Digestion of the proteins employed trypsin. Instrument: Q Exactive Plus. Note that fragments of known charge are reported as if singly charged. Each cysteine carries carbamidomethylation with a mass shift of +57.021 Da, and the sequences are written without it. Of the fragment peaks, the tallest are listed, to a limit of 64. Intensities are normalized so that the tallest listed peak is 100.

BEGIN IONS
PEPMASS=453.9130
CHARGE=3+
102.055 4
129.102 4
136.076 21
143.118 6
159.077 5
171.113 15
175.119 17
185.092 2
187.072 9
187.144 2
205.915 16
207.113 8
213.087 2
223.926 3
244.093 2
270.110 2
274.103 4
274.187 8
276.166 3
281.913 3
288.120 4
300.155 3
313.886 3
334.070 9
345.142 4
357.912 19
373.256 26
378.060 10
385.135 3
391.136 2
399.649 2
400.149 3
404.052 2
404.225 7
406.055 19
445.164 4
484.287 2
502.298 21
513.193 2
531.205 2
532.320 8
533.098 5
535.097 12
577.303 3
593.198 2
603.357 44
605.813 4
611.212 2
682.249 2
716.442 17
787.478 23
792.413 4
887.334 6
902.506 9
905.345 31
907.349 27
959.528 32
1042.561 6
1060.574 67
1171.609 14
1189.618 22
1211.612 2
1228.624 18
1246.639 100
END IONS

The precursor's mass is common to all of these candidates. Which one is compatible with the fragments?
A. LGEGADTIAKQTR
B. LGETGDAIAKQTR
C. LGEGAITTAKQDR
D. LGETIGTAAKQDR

Best fit: B
How many b and y ions match? 11 for A, 14 for B, 6 for C and 7 for D.

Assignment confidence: high
Fragment assignments: 175.119 (y1), 276.166 (y2), 404.225 (y3), 532.320 (y4), 603.357 (y5), 716.442 (y6), 787.478 (y7), 902.506 (y8), 959.528 (y9), 1060.574 (y10), 1189.618 (y11), 1246.639 (y12), 171.113 (b2), 300.155 (b3), 1042.561 (y10-H2O), 1171.609 (y11-H2O), 1228.624 (y12-H2O), 143.118 (a2), 159.077 (internal TG), 187.072 (internal GE), 244.093 (internal GDA), 270.110 (internal GET-H2O), 274.103 (internal TGD), 288.120 (internal GET), 345.142 (internal GETG), 102.055 (Imm-E)